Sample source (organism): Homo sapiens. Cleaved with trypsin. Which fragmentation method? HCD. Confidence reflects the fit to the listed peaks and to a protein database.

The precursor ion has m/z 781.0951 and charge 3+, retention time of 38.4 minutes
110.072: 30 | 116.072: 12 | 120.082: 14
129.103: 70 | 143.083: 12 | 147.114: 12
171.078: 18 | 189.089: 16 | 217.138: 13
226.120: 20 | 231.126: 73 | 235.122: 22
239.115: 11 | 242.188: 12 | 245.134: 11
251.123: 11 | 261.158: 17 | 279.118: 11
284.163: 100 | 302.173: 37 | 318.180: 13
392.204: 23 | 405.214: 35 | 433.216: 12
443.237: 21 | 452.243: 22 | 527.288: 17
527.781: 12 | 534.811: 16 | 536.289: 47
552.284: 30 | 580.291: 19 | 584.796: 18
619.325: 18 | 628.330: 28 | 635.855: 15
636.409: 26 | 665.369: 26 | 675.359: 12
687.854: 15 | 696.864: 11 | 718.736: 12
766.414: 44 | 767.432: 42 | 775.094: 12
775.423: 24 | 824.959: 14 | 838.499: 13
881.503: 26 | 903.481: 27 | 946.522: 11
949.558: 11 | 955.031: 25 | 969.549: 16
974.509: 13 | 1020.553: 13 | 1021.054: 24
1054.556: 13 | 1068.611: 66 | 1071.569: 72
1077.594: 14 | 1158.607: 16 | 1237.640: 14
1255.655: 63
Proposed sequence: STLMFLKKHPSPAHTLFSGNK
Probability: 99%
Modifications: none
Monoisotopic mass: 2340.2413 Da
Organism: Homo sapiens
Ion assignments:
ion	m/z
imm(H)	110.072
imm(F)	120.082
y1-H2O	129.103
y1	147.114
b2-H2O	171.078
b2	189.089
LM-CO internal	217.138
HP internal	235.122
HT internal	239.115
LK internal	242.188
LM internal	245.134
MF-CO internal	251.123
y2	261.158
MF internal	279.118
b3-H2O	284.163
b3	302.173
y3	318.180
LMF internal	392.204
y4	405.214
b4	433.216
y8-H2O++	443.237
y8++	452.243
y10-H2O++	527.288
y10-NH3++	527.781
b9-H2O++	534.811
y10++	536.289
y5	552.284
b5	580.291
y12-H2O++	619.325
y12++	628.330
b11++	635.855
y6	665.369
b6-H2O	675.359
y13-H2O++	687.854
y13++	696.864
y7	766.414
precursor-H2O+++	775.094
precursor-NH3+++	775.423
y15++	824.959
y16++	881.503
y8	903.481
y17-NH3++	946.522
b8	949.558
y17++	955.031
y9	974.509
y18++	1020.553
y18++ isotope	1021.054
b9-H2O	1068.611
y10	1071.569
y11	1158.607
y12-H2O	1237.640
y12	1255.655